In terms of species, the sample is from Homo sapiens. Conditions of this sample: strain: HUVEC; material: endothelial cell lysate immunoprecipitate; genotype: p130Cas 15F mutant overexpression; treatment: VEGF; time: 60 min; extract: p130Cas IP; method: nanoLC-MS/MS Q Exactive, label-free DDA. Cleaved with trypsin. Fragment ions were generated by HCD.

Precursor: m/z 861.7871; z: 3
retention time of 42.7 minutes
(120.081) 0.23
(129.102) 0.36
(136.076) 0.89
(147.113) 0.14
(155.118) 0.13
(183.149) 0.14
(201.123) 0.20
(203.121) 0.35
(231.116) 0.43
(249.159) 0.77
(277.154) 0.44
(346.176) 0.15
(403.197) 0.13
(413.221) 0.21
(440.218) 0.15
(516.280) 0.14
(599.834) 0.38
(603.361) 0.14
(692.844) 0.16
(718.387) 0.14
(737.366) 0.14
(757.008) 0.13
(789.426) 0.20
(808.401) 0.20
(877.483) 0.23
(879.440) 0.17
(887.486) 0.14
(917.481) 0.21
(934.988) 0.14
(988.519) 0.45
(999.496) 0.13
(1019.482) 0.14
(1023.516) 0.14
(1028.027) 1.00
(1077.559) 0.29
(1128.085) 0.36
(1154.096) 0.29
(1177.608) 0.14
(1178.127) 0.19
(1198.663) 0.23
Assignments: 147.113 (y1 +K); 603.361 (y5); 718.387 (y6 +D); 789.426 (y7 +A); 917.481 (y8 +Q); 988.519 (y9 +A); 1198.663 (y11 +PL); 599.834 (y11(2+)); 277.154 (b2 +YL); 440.218 (b3 +Y); 692.844 (b11(2+)); 129.102 (y1-18); 249.159 (a2); 120.081 (F immonium); 136.076 (Y immonium)
Assignment: YLYVDKNFINNPLAQADWAAKK at M+1 [90%]
Chemical formula: C121H180N30O33
Calculated mass: 2581.3329 Da
Intensity explained: 46%
Cleavages seen: 9 of 21
Species: Homo sapiens
Precursor neutral mass: 2582.339 Da (M+1 peak)